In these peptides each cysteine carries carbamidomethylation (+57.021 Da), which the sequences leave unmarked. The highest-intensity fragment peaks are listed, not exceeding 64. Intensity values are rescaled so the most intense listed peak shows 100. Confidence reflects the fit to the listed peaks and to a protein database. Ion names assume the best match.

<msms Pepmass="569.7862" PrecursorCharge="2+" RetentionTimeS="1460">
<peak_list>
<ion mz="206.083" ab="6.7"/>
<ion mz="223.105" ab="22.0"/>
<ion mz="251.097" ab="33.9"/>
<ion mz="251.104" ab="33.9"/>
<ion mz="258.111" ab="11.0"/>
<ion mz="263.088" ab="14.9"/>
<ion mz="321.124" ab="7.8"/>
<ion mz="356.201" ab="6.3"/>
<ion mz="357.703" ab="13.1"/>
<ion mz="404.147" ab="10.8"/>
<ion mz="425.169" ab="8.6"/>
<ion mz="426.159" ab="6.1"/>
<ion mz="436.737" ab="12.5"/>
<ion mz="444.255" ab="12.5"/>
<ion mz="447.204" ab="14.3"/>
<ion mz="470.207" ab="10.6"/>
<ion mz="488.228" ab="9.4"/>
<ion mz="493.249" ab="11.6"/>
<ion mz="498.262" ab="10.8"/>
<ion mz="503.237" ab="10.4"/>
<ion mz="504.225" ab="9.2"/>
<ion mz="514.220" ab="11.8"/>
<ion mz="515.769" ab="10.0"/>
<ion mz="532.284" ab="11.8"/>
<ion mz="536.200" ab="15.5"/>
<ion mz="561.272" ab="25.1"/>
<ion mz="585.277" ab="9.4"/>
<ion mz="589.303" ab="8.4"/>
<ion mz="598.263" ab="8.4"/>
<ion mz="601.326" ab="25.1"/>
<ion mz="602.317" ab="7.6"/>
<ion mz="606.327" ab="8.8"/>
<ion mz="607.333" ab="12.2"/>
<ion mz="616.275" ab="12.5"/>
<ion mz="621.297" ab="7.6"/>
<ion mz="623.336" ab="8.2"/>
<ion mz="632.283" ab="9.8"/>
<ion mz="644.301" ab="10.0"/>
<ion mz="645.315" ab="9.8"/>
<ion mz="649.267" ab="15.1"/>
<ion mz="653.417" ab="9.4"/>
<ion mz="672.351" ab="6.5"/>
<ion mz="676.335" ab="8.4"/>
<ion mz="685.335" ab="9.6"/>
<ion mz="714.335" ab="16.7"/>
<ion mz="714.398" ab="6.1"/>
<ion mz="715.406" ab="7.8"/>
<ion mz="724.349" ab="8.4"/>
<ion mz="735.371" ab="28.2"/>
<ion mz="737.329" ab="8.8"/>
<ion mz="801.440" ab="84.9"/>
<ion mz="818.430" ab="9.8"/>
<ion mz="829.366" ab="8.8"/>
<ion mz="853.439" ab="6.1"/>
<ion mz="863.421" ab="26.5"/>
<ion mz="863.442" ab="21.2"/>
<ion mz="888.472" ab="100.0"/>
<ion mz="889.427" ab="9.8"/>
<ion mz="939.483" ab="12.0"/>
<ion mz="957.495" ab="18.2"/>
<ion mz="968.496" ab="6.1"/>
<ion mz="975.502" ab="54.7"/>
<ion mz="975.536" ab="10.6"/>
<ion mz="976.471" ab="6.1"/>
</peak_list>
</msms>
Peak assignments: y4 = 488.23; y5 +L = 601.33; y6 +L = 714.40; y6^2+ = 357.70; y7 +S = 801.44; y8 +S = 888.47; y9 +S = 975.50; b2 +YS = 251.10; b4 +SS = 425.17; y9-H2O = 957.50; a2 = 223.11; prec-NH3^2+ = 561.27
Suggested sequence: YSSSLLDEPK
Confidence: very high, 99%
Elemental formula: C50H79N11O19
Error: +2.2 ppm
Cleavages seen: 6 of 9
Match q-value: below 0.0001
Protein match: ABC transporter, periplasmic substrate-binding protein, hypothetical (BruAb1_0010, Q57G01)
Precursor neutral mass: 1137.558 Da

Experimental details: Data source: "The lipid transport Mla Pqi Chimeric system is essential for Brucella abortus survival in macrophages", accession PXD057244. The origin of the sample is Brucella abortus. Sample details: material: cell lysate; extract: Strep-tag affinity pull-down of MpcA (MagStrep XT beads). Protein digestion was performed with trypsin. The mass spectrometer was timsTOF Pro.